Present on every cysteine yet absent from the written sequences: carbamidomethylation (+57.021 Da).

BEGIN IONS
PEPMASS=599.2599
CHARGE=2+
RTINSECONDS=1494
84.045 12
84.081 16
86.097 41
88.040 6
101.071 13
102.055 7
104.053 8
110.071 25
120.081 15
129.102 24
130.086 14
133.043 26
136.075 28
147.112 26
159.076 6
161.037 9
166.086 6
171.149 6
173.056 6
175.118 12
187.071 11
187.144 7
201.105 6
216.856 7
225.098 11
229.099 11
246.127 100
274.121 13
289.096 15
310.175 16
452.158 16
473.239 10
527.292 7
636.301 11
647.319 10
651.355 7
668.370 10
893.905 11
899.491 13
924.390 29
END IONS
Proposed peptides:
- CICQYYYK	99%
Precursor mass error: +4.8 ppm
Bond coverage: 5 of 7
Assigned peaks: imm(Q-NH3) at 84.045, imm(K-NH3) at 84.081, imm(L/I) at 86.097, imm(Q) at 101.071, y1-H2O at 129.102, y1-NH3 at 130.086, a1 at 133.043, imm(Y) at 136.075, y1 at 147.112, a2 at 246.127, b2 at 274.121, internal-CQ at 289.096, y2 at 310.175, internal-CQY at 452.158, y3 at 473.239, y4 at 636.301, y6 at 924.390

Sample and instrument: Sample organism: Giardia duodenalis assemblage B. Sample conditions: strain: WBC6; material: trophozoites; genotype: wild type (untransfected); medium: modified TYI-S-33. The digesting enzyme was trypsin. Acquisition details: instrument Q Exactive HF, fragmentation HCD.